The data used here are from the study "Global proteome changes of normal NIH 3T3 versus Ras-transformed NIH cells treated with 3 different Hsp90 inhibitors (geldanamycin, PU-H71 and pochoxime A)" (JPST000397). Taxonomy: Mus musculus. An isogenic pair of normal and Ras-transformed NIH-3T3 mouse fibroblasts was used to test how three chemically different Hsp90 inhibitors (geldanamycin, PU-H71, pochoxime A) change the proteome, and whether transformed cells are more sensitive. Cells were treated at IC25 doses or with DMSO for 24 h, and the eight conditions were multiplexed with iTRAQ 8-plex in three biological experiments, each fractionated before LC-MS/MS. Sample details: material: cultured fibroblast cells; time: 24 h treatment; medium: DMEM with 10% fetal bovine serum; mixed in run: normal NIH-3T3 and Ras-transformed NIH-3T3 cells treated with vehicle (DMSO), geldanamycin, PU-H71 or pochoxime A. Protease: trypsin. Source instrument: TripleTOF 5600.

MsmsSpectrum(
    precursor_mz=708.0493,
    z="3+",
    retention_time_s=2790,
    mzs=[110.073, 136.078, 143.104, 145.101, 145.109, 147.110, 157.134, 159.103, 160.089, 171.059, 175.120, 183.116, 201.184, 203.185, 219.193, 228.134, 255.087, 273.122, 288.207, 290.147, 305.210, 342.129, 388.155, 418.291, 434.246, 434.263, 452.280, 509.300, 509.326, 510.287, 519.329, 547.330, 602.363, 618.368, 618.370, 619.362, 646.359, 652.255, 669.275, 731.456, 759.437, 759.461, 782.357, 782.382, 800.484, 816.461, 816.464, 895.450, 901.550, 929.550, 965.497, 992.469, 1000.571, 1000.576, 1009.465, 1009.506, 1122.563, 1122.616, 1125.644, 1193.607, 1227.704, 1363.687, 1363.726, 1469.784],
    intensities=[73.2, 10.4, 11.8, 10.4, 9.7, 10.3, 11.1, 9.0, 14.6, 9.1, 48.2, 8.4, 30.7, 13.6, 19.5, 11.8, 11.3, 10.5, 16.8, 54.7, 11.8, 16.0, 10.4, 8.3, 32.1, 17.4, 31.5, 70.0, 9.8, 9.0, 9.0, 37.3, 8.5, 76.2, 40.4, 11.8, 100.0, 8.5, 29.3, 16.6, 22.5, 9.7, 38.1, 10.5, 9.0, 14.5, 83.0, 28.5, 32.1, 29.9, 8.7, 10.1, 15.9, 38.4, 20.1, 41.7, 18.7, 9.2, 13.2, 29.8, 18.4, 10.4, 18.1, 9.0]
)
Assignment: (+304.21)-FGHLGLAINLITYDDR
Match probability: 0.99
Also possible: n/a
Mods: an iTRAQ 8-plex tag on the N-terminus | Formula: C90[13C]7H152N25[15N]O27 | Theoretical neutral mass: 2121.1525 Da | Error: -12.5 ppm | Matched intensity: 64% | From protein: Probable ATP-dependent RNA helicase DDX6 (Ddx6, P54823) | Location: 428-443
Matched peaks: 110.073 imm. H, 136.078 imm. Y, 175.120 y1, 228.134 internal IN, 273.122 y2-NH3, 290.147 y2, 305.210 cleaved tag, 452.280 b1, 509.300 b2, 618.368 a3, 646.359 b3, 652.255 y5-NH3, 669.275 y5, 759.437 b4, 782.357 y6, 816.464 b5, 895.450 y7, 901.550 a6, 929.550 b6, 992.469 y8-NH3, 1000.576 b7, 1009.506 y8, 1122.563 y9, 1193.607 y10, 1227.704 b9, 1363.726 y12